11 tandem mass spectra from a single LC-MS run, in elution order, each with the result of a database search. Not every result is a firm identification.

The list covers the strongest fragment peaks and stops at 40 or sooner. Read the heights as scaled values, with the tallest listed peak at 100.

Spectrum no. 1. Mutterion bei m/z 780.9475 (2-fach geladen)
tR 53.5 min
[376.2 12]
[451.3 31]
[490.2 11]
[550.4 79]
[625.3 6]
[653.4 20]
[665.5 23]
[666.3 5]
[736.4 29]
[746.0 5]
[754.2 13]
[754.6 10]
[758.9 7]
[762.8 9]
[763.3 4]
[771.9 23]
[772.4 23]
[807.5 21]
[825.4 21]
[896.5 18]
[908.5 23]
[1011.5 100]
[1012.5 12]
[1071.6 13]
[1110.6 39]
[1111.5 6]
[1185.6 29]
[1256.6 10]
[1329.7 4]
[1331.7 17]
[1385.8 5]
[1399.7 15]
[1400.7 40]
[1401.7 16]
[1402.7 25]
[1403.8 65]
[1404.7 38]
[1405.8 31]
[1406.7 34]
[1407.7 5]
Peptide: (+304.21)-ANYTAADVK(+304.21)
Confidence: 0.99
Not ruled out: none close
Molecular formula: C57[13C]14H115N13[15N]4O21
Theoretical neutral mass: 1559.8805 Da
Explained intensity: 58%
Order not fixed by the main ion series: none
Fragment matches: 451.3: y1 +K(+304.21), 550.4: y2 +V, 665.5: y3 +D, 736.4: y4 +A, 807.5: y5 +A, 908.5: y6 +T, 1071.6: y7 +Y, 1185.6: y8 +N, 376.2: b1 +(+304.21)-A, 490.2: b2 +N, 653.4: b3 +Y, 825.4: b5 +TA, 896.5: b6 +A, 1011.5: b7 +D, 1110.6: b8 +V, 625.3: a3, 771.9: prec-H2O^2+, 666.3: y3 13C, 1012.5: b7 13C, 1111.5: b8 13C

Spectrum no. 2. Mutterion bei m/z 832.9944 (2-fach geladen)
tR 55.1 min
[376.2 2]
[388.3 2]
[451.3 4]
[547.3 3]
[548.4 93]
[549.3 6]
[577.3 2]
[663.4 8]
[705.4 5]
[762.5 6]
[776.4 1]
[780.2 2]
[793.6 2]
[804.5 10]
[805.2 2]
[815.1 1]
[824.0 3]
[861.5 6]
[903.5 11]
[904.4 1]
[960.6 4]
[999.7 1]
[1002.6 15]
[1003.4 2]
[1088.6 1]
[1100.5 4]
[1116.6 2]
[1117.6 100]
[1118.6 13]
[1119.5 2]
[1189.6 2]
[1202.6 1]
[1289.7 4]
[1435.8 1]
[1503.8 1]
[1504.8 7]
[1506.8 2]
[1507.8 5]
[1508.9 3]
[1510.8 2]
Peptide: (+304.21)-ASNQVVVDPK(+304.21)
Confidence: 0.99
Not ruled out: none close
Molecular formula: C61[13C]14H127N15[15N]4O22
Theoretical neutral mass: 1663.9754 Da
Explained intensity: 86%
Order not fixed by the main ion series: S2-N3
Fragment matches: 451.3: y1 +K(+304.21), 548.4: y2 +P, 663.4: y3 +D, 762.5: y4 +V, 861.5: y5 +V, 960.6: y6 +V, 1289.7: y9 +SNQ, 376.2: b1 +(+304.21)-A, 577.3: b3 +SN, 705.4: b4 +Q, 804.5: b5 +V, 903.5: b6 +V, 1002.6: b7 +V, 1117.6: b8 +D, 1100.5: b8-NH3, 824.0: prec-H2O^2+, 904.4: b6 13C, 1003.4: b7 13C, 1118.6: b8 13C

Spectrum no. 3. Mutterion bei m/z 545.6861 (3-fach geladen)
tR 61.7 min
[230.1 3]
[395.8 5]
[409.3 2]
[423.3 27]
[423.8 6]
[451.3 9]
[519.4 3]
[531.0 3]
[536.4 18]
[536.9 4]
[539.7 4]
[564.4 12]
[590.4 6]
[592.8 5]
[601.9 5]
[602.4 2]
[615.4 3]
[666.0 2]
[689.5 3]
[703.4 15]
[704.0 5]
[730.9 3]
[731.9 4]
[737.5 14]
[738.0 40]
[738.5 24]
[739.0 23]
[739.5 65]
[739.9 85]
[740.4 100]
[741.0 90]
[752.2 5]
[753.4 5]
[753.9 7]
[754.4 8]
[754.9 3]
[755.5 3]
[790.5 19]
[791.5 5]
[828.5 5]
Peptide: (+304.21)-TLAVRPEIK(+304.21)
Confidence: 0.90
Not ruled out: none close
Molecular formula: C62[13C]14H133N15[15N]4O19
Theoretical neutral mass: 1634.0376 Da
Explained intensity: 18%
Order not fixed by the main ion series: P6-E7
Fragment matches: 451.3: y1 +K(+304.21), 564.4: y2 +I, 790.5: y4 +PE, 395.8: y4^2+, 615.4: y8^2+, 519.4: b2 +(+304.21)-TL, 590.4: b3 +A, 689.5: b4 +V, 423.3: b5^2+ +R, 536.4: b7^2+ +PE, 592.8: b8^2+ +I, 791.5: y4 13C

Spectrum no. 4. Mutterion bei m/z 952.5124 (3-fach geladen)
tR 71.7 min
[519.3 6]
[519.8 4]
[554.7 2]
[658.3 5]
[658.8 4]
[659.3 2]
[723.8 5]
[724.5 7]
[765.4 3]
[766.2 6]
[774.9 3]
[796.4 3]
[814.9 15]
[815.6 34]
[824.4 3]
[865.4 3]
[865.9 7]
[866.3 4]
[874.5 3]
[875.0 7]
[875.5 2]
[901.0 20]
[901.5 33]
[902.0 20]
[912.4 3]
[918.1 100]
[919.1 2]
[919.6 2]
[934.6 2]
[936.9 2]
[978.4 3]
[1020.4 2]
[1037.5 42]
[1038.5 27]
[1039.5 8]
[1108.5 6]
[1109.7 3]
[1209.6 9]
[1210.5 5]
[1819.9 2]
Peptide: (+304.21)-VSC(+57.02)TPGQVTVITVTAPGSNC(+57.02)AK(+304.21)
Confidence: 0.60
Not ruled out: none close
Fragment matches: 796.4: y4, 1037.5: y7 +PGS, 519.3: y7^2+, 1108.5: y8 +A, 1209.6: y9 +T, 723.8: b11^2+, 874.5: b14^2+ +TVT, 765.4: b12-H2O^2+, 814.9: b13-H2O^2+, 901.5: b15-H2O^2+, 1038.5: y7 13C, 1109.7: y8 13C, 1210.5: y9 13C

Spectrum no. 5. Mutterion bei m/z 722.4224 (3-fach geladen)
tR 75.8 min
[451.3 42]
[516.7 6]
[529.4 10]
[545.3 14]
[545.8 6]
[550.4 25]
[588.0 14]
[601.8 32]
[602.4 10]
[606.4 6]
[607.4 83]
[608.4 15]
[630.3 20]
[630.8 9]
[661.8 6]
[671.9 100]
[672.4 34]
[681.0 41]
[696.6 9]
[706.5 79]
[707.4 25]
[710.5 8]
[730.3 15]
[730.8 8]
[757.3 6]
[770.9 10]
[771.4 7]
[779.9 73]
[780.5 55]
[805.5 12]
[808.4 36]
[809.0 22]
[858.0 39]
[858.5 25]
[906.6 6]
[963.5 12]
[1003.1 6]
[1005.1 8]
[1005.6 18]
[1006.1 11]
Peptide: (+304.21)-VTHDQFGLGTVVGVK(+304.21)
Confidence: 0.99
Not ruled out: none close
Molecular formula: C86[13C]14H163N21[15N]4O27
Theoretical neutral mass: 2164.2501 Da
Explained intensity: 73%
Order not fixed by the main ion series: T2-D4, Q5-F6
Fragment matches: 451.3: y1 +K(+304.21), 550.4: y2 +V, 607.4: y3 +G, 706.5: y4 +V, 805.5: y5 +V, 906.6: y6 +T, 963.5: y7 +G, 588.0: y14^3+, 757.3: b4, 516.7: b6^2+ +QF, 545.3: b7^2+ +G, 601.8: b8^2+ +L, 630.3: b9^2+ +G, 681.0: b10^2+ +T, 730.3: b11^2+ +V, 779.9: b12^2+ +V, 808.4: b13^2+ +G, 858.0: b14^2+ +V, 671.9: b10-H2O^2+, 770.9: b12-H2O^2+, 608.4: y3 13C, 707.4: y4 13C

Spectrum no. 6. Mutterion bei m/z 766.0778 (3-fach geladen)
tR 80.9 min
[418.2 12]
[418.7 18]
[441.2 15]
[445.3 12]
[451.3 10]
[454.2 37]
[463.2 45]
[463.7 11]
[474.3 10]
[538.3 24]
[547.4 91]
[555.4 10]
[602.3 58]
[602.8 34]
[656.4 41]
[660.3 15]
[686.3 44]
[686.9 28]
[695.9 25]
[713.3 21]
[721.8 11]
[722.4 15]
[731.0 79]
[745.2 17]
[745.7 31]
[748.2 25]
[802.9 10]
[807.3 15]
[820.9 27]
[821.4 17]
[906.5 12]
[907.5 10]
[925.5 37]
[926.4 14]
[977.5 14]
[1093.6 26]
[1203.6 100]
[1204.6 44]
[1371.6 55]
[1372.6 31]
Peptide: (+304.21)-LHTPTAPAPEAVDAFLGER
Confidence: 0.99
Not ruled out: none close
Molecular formula: C97[13C]7H163N25[15N]2O31
Theoretical neutral mass: 2295.2184 Da
Explained intensity: 72%
Order not fixed by the main ion series: P4-T5, P7-A8, P9-E10, A14-F15, L16-R19
Fragment matches: 474.3: y4, 807.3: y7 +DAF, 906.5: y8 +V, 977.5: y9 +A, 1203.6: y11 +PE, 602.3: y11^2+, 1371.6: y13 +PA, 686.3: y13^2+, 722.4: y14^2+ +A, 820.9: y16^2+ +PT, 418.2: b1 +(+304.21)-L, 555.4: b2 +H, 656.4: b3 +T, 925.5: b6 +PTA, 463.2: b6^2+, 1093.6: b8 +PA, 547.4: b8^2+, 660.3: b10^2+ +PE, 695.9: b11^2+ +A, 745.7: b12^2+ +V, 802.9: b13^2+ +D, 538.3: b2-NH3 or b8-H2O^2+, 713.3: y14-NH3^2+ or y14-H2O^2+, 926.4: b6 13C, 1204.6: y11 13C, 1372.6: y13 13C

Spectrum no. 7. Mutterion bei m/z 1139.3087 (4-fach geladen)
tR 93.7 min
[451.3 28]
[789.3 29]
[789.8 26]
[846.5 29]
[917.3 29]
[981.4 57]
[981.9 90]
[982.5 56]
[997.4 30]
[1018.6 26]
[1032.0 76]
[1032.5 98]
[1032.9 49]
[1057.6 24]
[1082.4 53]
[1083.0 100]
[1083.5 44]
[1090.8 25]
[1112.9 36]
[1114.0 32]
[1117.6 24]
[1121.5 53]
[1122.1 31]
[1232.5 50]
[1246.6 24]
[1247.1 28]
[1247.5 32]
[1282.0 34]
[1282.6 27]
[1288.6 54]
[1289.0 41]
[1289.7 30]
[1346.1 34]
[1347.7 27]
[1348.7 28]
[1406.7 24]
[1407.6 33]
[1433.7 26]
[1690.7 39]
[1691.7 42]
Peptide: (+304.21)-QYGTYSEC(+57.02)INGLSSGAVDALTTDDSILAGYAAQDQYK(+304.21)
Confidence: 0.90
Not ruled out: none close
Molecular formula: C185[13C]14H307N45[15N]4O70S
Theoretical neutral mass: 4553.2041 Da
Explained intensity: 30%
Order not fixed by the main ion series: Q1-Y5, S6-I9, N10-G11, S13-A16, D18-T21, D23-A28, G29-Y36
Fragment matches: 451.3: y1 +K(+304.21), 1347.7: y9, 981.4: y15^2+, 1032.0: y16^2+ +T, 1232.5: y20^2+, 1282.0: y21^2+ +V, 917.3: b5, 1406.7: b9, 789.3: b11^2+ +NG, 1690.7: b12 +L, 1247.1: b21^2+, 1348.7: y9 13C, 1691.7: b12 13C

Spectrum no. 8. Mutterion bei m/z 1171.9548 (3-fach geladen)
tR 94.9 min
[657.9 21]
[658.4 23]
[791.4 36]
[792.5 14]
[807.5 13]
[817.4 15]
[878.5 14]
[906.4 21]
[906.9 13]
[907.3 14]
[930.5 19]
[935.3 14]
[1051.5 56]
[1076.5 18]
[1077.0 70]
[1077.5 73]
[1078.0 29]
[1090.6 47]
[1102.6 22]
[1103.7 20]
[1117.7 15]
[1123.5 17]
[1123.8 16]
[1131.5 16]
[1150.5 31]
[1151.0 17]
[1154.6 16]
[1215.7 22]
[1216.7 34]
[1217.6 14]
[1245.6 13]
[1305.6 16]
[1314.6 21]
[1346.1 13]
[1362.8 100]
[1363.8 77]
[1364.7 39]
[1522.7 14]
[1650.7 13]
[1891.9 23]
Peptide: (+304.21)-AAVVNFPVLFPGEGPDGGGNPGGPTNPGVSK(+304.21)
Confidence: 0.90
Not ruled out: none close
Molecular formula: C146[13C]14H247N37[15N]4O47
Theoretical neutral mass: 3512.8549 Da
Explained intensity: 45%
Order not fixed by the main ion series: A1-V8, P11-E13, P15-N20, P21-T25, P27-K31
Fragment matches: 791.4: y5, 1314.6: y11, 657.9: y11^2+, 906.9: y17^2+, 935.3: y18^2+ +G, 1077.0: y21^2+ +PGE, 1150.5: y22^2+ +F, 1102.6: b8, 1215.7: b9 +L, 1362.8: b10 +F, 1305.6: b25^2+, 1245.6: b24-H2O^2+, 878.5: a6, 792.5: y5 13C, 1363.8: b10 13C

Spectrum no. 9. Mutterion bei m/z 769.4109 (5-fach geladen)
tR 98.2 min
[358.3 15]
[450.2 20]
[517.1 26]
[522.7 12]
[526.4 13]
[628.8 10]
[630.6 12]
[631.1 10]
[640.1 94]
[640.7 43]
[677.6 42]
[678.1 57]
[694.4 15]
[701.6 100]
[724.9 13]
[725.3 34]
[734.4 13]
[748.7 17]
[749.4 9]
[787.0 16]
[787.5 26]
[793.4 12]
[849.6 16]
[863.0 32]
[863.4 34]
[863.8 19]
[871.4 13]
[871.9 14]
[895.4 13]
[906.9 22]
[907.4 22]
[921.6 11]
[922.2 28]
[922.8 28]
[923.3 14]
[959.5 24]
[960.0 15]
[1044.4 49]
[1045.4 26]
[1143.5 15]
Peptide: (+304.21)-K(+304.21)DAADRPADVAAQIAAADLDLVGGHVEDAFGR
Confidence: 0.90
Not ruled out: none close
Molecular formula: C154[13C]14H270N44[15N]4O54
Theoretical neutral mass: 3842.0208 Da
Explained intensity: 30%
Order not fixed by the main ion series: K1-Q13, A17-D20, G23-H25, E27-D28, A29-R32
Fragment matches: 450.2: y4, 694.4: y6 +ED, 793.4: y7 +V, 1044.4: y10 +GGH, 522.7: y10^2+, 1143.5: y11 +V, 628.8: y12^2+ +L, 871.9: y17^2+, 906.9: y18^2+ +A, 959.5: b13^2+, 725.3: b16^3+ +IAA, 863.4: b20^3+, 895.4: b12^2+ or a3, 1045.4: y10 13C

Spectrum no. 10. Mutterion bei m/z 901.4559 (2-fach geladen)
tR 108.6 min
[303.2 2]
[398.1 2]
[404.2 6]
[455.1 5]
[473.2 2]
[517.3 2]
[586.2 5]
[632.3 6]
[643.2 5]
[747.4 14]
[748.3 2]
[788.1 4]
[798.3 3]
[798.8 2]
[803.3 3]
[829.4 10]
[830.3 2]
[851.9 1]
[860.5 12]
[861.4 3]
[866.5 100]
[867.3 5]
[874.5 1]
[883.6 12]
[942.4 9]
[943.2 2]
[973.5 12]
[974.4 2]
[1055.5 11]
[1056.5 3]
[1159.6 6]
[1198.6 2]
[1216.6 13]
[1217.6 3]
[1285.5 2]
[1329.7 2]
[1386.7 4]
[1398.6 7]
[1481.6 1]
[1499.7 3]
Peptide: (+42.01)-GQSTGLGWLLDDLTQR
Confidence: 0.99
Not ruled out: none close
Molecular formula: C78H124N22O27
Theoretical neutral mass: 1800.9006 Da
Explained intensity: 56%
Order not fixed by the main ion series: G1-Q2, S3-T4, Q15-R16
Fragment matches: 303.2: y2 +QR, 404.2: y3 +T, 517.3: y4 +L, 632.3: y5 +D, 747.4: y6 +D, 860.5: y7 +L, 973.5: y8 +L, 1159.6: y9 +W, 1216.6: y10 +G, 1329.7: y11 +L, 1386.7: y12 +G, 788.1: y14^2+ +ST, 473.2: b5, 586.2: b6 +L, 643.2: b7 +G, 829.4: b8 +W, 942.4: b9 +L, 1055.5: b10 +L, 1398.6: b13 +DDL, 1499.7: b14 +T, 1198.6: y10-H2O, 398.1: b4-H2O, 455.1: b5-H2O, 1481.6: b14-H2O, 748.3: y6 13C, 830.3: b8 13C, 861.4: y7 13C, 943.2: b9 13C, 974.4: y8 13C, 1056.5: b10 13C, 1217.6: y10 13C

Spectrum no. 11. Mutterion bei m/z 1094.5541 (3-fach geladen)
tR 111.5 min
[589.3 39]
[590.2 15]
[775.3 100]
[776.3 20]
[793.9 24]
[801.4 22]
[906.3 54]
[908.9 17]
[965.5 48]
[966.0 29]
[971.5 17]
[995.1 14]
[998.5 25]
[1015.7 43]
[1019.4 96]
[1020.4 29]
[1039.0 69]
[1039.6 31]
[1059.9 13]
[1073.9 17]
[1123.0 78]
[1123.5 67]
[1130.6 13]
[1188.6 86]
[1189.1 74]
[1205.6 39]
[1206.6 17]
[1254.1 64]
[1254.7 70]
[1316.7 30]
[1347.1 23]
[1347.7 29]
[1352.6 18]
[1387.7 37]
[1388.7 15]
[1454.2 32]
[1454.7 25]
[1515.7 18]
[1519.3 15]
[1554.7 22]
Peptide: (+304.21)-VLGQVTLDDAAQADDLFSVLMGEDVEAR
Confidence: 0.90
Not ruled out: none close
Molecular formula: C135[13C]7H230N34[15N]2O50S
Theoretical neutral mass: 3280.6458 Da
Explained intensity: 74%
Order not fixed by the main ion series: V1-V5, T6-L7, D9-A10, S18-V19, G22-E23, D24-V25, E26-A27
Fragment matches: 589.3: y5, 775.3: y7 +GE, 906.3: y8 +M, 1019.4: y9 +L, 1205.6: y11 +SV, 1352.6: y12 +F, 801.4: b5, 1015.7: b7 +TL, 1130.6: b8 +D, 1316.7: b10 +DA, 1387.7: b11 +A, 1515.7: b12 +Q, 793.9: b13^2+ +A, 908.9: b15^2+ +DD, 965.5: b16^2+ +L, 1039.0: b17^2+ +F, 1188.6: b20^2+ +SVL, 1254.1: b21^2+ +M, 1347.7: b23^2+ +GE, 1454.2: b25^2+ +DV, 1554.7: b27^2+ +EA, 998.5: b7-NH3, 1123.0: b19-H2O^2+, 590.2: y5 13C, 776.3: y7 13C, 1020.4: y9 13C, 1206.6: y11 13C, 1388.7: b11 13C

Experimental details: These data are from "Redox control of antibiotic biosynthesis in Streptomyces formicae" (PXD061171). The sample comes from Streptomyces formicae. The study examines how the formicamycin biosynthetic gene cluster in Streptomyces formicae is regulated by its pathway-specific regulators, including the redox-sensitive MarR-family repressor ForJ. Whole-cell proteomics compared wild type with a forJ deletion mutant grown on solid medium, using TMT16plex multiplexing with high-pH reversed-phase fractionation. Experimental condition: material: whole-cell biomass; medium: SFM agar; time: 5 days growth. Protease for the digest: trypsin. Tandem mass spectra were obtained on Orbitrap Eclipse by means of CID fragmentation. MS2 resolution: low (0.5 m/z tolerance).